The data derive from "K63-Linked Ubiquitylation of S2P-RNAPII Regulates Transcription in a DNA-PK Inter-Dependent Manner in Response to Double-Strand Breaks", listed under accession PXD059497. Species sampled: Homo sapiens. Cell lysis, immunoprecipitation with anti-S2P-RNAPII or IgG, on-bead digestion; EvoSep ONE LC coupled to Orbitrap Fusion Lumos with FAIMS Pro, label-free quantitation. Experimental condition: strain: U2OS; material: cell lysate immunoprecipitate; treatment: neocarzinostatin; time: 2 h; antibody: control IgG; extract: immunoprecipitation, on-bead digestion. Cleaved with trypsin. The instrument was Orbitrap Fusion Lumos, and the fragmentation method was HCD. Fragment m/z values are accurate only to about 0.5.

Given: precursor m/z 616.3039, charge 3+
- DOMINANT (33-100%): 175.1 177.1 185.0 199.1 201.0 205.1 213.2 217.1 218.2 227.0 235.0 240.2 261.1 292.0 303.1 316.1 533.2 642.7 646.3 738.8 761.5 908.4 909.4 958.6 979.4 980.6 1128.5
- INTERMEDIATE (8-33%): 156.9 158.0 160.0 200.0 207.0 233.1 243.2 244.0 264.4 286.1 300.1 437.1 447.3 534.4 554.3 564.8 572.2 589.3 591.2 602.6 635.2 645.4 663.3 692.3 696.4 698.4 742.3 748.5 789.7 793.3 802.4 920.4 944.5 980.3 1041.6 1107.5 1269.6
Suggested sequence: GGFSEVYKAFDLTEQR
Conf.: 99%
Mods: none
Molecular formula: C83H123N21O27
Calculated mass: 1845.8897 Da
Matched intensity: 29%
Backbone bonds with an ion: 9 of 15
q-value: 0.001
From protein: Serine/threonine-protein kinase tousled-like 2 (TLK2, Q86UE8)
Taxon: Homo sapiens
Precursor neutral mass: 1845.890 Da
Order not shown by the fragments: G1-F3, S4-Y7, T13-E14
Explained peaks:
y8: 979.4
y2: 303.1
y1: 175.1
y7: 908.4
y5: 646.3
y7 iso1: 909.4
y4: 533.2
y6: 761.5
y13^2: 793.3
y8 iso1: 980.3
y9: 1107.5
y2-17: 286.1
y9^2: 554.3
b3-18: 244.0